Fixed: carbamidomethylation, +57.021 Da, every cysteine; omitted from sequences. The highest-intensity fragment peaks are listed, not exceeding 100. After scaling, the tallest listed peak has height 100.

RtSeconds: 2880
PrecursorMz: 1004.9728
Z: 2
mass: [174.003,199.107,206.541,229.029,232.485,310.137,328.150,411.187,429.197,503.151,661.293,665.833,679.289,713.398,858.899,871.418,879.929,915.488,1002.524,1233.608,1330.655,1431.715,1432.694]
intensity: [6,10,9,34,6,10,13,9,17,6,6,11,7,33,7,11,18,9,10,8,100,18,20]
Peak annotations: y7 at 713.40 | y9 at 915.49 | y10 at 1002.52 | y13 at 1233.61 | y14 at 1330.66 | y14++ at 665.83 | y15 at 1431.72 | y18++ at 879.93 | b6 at 679.29 | y18-NH3++ at 871.42 | PT internal at 199.11 | PTE-H2O internal at 310.14 | PTE internal at 328.15 | PTET internal at 429.20
Peptide: YSPTETPSGSSTTPSSGRPL - 90%
Mods: none | Backbone bonds with an ion: 7 of 19 | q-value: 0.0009 | Precursor neutral mass: 2007.931 Da

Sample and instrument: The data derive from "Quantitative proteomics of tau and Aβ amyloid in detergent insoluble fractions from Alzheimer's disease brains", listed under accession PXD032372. Sample: Homo sapiens. Proteolytic enzyme: Lys-N. The spectra come from Orbitrap Eclipse, and fragmentation was by HCD.